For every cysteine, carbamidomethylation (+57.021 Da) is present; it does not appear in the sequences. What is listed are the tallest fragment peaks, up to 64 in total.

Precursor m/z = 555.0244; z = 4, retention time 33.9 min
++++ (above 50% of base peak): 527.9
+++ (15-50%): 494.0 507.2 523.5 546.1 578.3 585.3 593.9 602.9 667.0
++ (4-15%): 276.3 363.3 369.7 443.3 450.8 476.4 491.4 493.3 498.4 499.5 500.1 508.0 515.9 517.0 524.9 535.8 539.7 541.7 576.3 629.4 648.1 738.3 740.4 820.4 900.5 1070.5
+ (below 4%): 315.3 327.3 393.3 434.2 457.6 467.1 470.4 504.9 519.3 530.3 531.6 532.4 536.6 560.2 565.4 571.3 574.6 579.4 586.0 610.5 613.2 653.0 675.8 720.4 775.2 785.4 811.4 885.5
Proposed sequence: unassigned
Measured neutral mass: 2216.068 Da

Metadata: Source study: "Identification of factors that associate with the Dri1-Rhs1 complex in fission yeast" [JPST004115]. Affinity co-purification of the Dri1-Rhs1 complex versus mock purification; LC-MS/MS on an LTQ Orbitrap. Recorded for this sample: organism: Schizosaccharomyces pombe; treatment: Dri1-Rhs1 complex pull-down. Enzymatic digestion was performed using trypsin. Instrument and fragmentation method: LTQ Orbitrap, CID. Fragment m/z values are accurate only to about 0.5.